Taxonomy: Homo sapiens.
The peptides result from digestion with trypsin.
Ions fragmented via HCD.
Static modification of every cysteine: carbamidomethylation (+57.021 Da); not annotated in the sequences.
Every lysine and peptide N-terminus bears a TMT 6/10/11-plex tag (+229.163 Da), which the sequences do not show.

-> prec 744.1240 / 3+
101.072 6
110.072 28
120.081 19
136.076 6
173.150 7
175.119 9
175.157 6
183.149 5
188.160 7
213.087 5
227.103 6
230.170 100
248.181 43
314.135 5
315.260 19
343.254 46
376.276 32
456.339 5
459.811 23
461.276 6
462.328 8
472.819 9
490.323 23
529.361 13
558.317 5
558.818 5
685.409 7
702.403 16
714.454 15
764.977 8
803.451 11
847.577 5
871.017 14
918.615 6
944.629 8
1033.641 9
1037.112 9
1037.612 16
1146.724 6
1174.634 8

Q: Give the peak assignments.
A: 376.28 is y1, 847.58 is y3, 918.62 is y4, 459.81 is y4++, 1033.64 is y5, 1146.72 is y6, 714.45 is y9++, 764.98 is y10++, 871.02 is y12++, 343.25 is b1, 490.32 is b2, 702.40 is b4, 803.45 is b5, 315.26 is a1, 462.33 is a2, 213.09 is internal-PD, 314.14 is internal-PDT, 120.08 is imm(F), 230.17 is intact tag

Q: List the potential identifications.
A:
1. LFPDTPLALDANKK - secure, 99%